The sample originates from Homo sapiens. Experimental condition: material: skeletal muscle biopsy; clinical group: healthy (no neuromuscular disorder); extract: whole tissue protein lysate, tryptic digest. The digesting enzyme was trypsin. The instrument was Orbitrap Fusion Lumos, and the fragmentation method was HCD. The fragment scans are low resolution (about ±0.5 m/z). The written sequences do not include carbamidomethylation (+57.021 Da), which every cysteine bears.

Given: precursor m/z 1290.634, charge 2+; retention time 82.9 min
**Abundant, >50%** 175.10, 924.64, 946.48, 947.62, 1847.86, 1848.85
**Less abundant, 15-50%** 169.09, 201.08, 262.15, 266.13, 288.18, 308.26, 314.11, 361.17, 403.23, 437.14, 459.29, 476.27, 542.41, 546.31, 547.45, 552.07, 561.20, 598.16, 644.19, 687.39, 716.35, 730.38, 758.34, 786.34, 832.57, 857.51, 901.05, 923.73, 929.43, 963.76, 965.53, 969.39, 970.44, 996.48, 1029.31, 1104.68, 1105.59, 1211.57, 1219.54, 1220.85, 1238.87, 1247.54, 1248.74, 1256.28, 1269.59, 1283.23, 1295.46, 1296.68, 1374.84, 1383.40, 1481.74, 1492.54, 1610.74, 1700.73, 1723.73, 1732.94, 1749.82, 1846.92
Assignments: [(459.29, "y4"), (546.31, "y5 +S"), (946.48, "y9"), (1104.68, "y11 +GT"), (1219.54, "y12 +D"), (1481.74, "y14 +FD"), (1610.74, "y15 +E"), (1723.73, "y16 +L"), (969.39, "y18++ +DV"), (169.09, "b2 +AP"), (266.13, "b3 +P"), (542.41, "b5 +IY"), (758.34, "b7 +TD"), (857.51, "b8 +V"), (970.44, "b9 +L"), (201.08, "y2-NH3"), (929.43, "y9-NH3"), (361.17, "b4-H2O"), (730.38, "a7"), (1105.59, "y11 13C")]
Best hit: APPIYTDVLEFDDGTPATMSQIAK
P(correct): 99%
Molecular formula: C115H178N26O39S; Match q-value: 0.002; Organism: Homo sapiens; Neutral mass: 2579.253 Da; Specificity: one end was not made by the enzyme